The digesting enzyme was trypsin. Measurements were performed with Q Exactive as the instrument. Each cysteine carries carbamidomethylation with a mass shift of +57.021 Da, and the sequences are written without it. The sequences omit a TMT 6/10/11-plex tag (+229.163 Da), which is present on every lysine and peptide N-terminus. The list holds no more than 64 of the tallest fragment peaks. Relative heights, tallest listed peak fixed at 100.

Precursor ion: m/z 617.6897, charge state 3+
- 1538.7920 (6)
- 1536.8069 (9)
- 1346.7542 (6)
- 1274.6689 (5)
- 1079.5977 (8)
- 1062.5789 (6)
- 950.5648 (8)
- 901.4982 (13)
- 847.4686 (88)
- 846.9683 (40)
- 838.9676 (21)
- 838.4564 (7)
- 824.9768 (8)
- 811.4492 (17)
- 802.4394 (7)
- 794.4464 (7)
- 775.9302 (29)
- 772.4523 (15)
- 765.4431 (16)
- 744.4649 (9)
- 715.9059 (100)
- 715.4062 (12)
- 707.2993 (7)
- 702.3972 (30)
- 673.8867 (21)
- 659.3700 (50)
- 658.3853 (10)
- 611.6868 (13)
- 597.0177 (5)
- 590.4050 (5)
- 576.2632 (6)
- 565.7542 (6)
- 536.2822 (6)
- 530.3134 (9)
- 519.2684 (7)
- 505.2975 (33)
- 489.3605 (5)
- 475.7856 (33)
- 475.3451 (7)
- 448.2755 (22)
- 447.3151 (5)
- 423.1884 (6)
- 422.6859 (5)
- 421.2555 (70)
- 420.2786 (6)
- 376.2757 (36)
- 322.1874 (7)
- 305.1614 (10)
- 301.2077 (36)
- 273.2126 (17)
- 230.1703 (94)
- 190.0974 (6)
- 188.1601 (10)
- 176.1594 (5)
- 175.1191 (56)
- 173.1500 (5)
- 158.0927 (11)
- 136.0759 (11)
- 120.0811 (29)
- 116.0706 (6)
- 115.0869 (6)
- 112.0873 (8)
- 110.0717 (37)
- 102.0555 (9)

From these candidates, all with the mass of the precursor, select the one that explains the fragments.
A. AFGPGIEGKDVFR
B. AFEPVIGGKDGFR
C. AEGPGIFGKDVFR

AFGPGIEGKDVFR, listed as A.

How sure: confident
Peaks accounted for: b10^2 715.9059, intact tag 230.1703, y3 421.2555, y1 175.1191, b5 659.3700, b1 301.2077, y6^2 475.7856, b3 505.2975, y11^2 702.3972, immonium F 120.0811, y12^2 775.9302, b2 448.2755, y10^2 673.8867, b12^2 838.9676, a1 273.2126, b11^2 765.4431, b6 772.4523, precursor-18^3 611.6868, b7 901.4982, y1-17 158.0927, b9^2 658.3853, y2-17 305.1614, a6 744.4649, int. GKD 530.3134, immonium E 102.0555, immonium R-17 112.0873, y7 1079.5977, y6 950.5648, y2 322.1874, a2 420.2786, y7-17 1062.5789, y4 536.2822, y10 1346.7542